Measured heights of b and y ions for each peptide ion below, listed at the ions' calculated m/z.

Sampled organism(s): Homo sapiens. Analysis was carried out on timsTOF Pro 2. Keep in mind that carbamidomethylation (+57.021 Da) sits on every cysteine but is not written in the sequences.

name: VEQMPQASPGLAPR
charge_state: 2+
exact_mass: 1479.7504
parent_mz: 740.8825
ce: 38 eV
mz        Abund     Annotation
-----------------------------
272.172   75        y2
343.209   56        y3
357.177   53        b3
488.217   44        b4
513.314   45        y5
585.270   46        b5
610.367   47        y6
697.399   43        y7
713.329   21        b6
768.436   100       y8
784.366   23        b7
871.398   41        b8
896.495   68        y9
993.548   95        y10
1124.588  36        y11
1209.593  78        b12
1252.647  40        y12
$$$$

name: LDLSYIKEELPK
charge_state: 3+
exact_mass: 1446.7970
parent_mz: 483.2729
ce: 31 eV
mz        Abund     Annotation
-----------------------------
244.166   100       y2
357.250   75        y3
546.285   54        b9^2
553.808   54        y9^2
615.335   41        y5
667.864   90        y11^2
743.430   30        y6
856.514   30        y7
1019.577  53        y8
1106.609  22        y9
$$$$

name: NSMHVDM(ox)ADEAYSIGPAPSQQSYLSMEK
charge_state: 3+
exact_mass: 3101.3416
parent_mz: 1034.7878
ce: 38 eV
mz        Abund     Annotation
-----------------------------
333.123   65        b3
407.196   51        y3
494.228   68        y4
607.312   71        y5
649.308   92        y11^2
690.763   23        b12^2
733.353   100       y13^2
734.279   57        b13^2
761.864   52        y14^2
770.375   46        y6
790.821   19        b14^2
818.406   86        y15^2
819.332   86        b15^2
831.312   38        b7
857.407   52        y7
903.377   29        b17^2
985.466   57        y8
1017.376  68        b9
1059.449  93        b20^2
1101.007  61        y20^2
1113.525  28        y9
1123.478  86        b21^2
1146.419  30        b10
1217.456  62        b11
1297.609  41        y11
1305.068  36        b24^2
1348.584  50        b25^2
1380.520  22        b12
1465.699  33        y13
1467.552  41        b13
1522.721  26        y14
1637.657  43        b15
$$$$

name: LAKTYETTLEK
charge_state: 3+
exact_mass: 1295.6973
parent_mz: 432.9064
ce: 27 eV
mz        Abund     Annotation
-----------------------------
276.155   55        y2
313.223   51        b3
389.239   41        y3
404.216   51        b7^2
414.271   26        b4
490.287   58        y4
556.795   47        y9^2
577.334   32        b5
591.335   100       y5
592.314   38        y10^2
706.377   36        b6
720.377   45        y6
807.425   42        b7
883.441   44        y7
984.488   29        y8
$$$$

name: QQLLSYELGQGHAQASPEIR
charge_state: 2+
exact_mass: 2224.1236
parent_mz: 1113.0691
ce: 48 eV
mz        Abund     Annotation
-----------------------------
483.293   62        b4
514.298   88        y4
601.330   100       y5
862.430   80        b7
1363.708  81        y13
$$$$

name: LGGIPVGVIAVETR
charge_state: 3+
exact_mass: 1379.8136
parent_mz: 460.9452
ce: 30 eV
mz        Abund     Annotation
-----------------------------
276.167   100       y2
341.218   39        b4
405.209   48        y3
438.271   53        b5
504.278   73        y4
537.340   53        b6
575.315   91        y5
577.351   49        y11^2
594.361   50        b7
688.399   47        y6
693.429   38        b8
787.467   36        y7
844.489   44        y8
1040.610  19        y10
$$$$

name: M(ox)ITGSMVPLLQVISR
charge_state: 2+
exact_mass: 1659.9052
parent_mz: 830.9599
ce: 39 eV
mz        Abund     Annotation
-----------------------------
261.127   49        b2
362.174   21        b3
419.196   20        b4
506.228   21        b5
602.362   30        y5
637.268   33        b6
715.446   30        y6
736.337   23        b7
828.530   82        y7
925.583   100       y8
946.474   51        b9
1155.692  12        y10
1299.745  14        y12
1486.801  16        b14
$$$$

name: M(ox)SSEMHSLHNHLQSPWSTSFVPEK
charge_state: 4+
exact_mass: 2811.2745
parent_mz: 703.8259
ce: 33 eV
mz        Abund     Annotation
-----------------------------
373.208   100       y3
451.149   39        b4
589.298   68        y10^2
619.345   68        y5
654.266   45        b11^2
706.377   67        y6
806.281   71        b7
807.425   33        y7
818.354   73        b14^2
866.880   56        b15^2
894.457   27        y8
919.365   50        b8
959.920   47        b16^2
$$$$

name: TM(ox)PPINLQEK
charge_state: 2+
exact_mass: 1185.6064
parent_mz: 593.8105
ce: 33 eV
mz        Abund     Annotation
-----------------------------
249.090   55        b2
556.280   3         b5
631.341   37        y5
744.425   31        y6
841.478   49        y7
938.531   100       y8
$$$$

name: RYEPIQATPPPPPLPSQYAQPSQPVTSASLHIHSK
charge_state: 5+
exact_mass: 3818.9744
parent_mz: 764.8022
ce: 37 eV
mz        Abund     Annotation
-----------------------------
320.172   48        b2
330.179   82        b5^2
429.727   100       b7^2
449.214   67        b3
480.251   27        b8^2
546.267   28        b4
577.304   22        b10^2
621.347   45        y5
638.854   86        y12^2
659.351   61        b5
674.356   70        b12^2
722.883   57        b13^2
787.410   41        b6
794.926   82        y15^2
821.463   54        y7
858.955   83        y16^2
894.474   73        y17^2
959.495   51        b8
976.005   68        y18^2
979.532   49        y9
1080.580  37        y10
1285.672  49        y24^2
$$$$

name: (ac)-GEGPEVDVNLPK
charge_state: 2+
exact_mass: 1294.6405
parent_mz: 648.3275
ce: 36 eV
mz        Abund     Annotation
-----------------------------
244.166   39        y2
286.103   30        b3
357.250   47        y3
383.156   37        b4
471.293   60        y4
512.199   24        b5
570.361   44        y5
611.267   20        b6
685.388   100       y6
726.294   24        b7
784.456   34        y7
913.499   15        y8
939.405   17        b9
1010.552  27        y9
1052.490  7         b10
1067.573  22        y10
$$$$